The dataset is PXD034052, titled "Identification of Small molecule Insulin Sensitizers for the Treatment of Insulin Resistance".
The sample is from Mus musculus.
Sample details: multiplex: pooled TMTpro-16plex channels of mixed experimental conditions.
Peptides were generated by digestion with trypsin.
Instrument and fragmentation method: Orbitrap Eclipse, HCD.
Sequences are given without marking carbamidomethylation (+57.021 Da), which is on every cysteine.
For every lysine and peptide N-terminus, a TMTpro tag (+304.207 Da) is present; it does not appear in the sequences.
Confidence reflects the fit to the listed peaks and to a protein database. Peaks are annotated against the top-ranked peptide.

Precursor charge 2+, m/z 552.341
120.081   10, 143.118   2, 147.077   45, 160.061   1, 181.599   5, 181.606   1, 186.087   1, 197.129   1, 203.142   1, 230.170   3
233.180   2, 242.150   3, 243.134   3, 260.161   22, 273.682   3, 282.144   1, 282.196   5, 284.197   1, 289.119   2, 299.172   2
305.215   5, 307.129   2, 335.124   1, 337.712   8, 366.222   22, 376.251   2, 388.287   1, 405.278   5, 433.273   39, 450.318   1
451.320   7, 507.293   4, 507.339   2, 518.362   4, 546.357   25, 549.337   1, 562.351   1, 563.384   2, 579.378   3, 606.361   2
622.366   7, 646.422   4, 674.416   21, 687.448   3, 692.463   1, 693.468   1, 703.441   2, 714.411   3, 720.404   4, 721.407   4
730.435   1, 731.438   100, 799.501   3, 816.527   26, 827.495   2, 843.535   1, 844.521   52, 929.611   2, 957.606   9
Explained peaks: 147.08 = y1 | 186.09 = internal QG | 242.15 = y2-H2O | 243.13 = y2-NH3 | 260.16 = y2 | 284.20 = internal GLL | 299.17 = internal LQG | 305.22 = tag ion | 405.28 = a1 | 433.27 = b1 | 518.36 = a2 | 546.36 = b2 | 646.42 = a3 | 674.42 = b3 | 703.44 = a4 | 714.41 = b4-NH3 | 731.44 = b4 | 816.53 = a5 | 827.50 = b5-NH3 | 844.52 = b5 | 929.61 = a6 | 957.61 = b6
Suggested sequence: QLQGLLQ
ID confidence: 0.99
Other possibilities: none in contention
Molecular formula: C43[13C]7H87N11[15N]2O14
Bonds covered: 6 of 6
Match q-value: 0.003
Protein match: Multiple inositol polyphosphate phosphatase 1 (Minpp1, Q9Z2L6)
Observed mass: 1102.667 Da